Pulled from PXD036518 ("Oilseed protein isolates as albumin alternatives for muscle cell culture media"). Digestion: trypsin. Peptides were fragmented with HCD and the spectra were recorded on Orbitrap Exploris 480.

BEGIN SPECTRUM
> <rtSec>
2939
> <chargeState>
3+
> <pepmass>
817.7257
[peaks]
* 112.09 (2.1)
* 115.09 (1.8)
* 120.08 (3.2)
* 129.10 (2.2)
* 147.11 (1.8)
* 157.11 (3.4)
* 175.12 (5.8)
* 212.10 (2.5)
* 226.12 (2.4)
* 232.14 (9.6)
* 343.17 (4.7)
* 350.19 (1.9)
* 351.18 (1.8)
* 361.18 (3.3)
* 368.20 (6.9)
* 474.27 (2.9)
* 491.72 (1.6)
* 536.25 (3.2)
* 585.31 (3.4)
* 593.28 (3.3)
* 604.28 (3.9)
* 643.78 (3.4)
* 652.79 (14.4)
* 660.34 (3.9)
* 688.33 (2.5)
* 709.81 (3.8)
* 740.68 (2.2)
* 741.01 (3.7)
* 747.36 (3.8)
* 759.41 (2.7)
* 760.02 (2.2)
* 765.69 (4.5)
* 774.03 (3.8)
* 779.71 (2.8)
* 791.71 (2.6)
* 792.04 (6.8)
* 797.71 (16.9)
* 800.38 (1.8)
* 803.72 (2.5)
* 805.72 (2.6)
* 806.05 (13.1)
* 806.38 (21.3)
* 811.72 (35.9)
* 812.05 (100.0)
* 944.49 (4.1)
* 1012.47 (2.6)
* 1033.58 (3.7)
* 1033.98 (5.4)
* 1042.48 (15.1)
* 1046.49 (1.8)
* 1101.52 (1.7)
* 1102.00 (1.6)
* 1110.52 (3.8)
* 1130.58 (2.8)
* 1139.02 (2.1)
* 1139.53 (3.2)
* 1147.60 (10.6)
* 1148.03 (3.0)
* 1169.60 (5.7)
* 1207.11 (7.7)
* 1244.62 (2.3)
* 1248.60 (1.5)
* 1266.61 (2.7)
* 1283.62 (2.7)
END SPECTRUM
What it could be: none found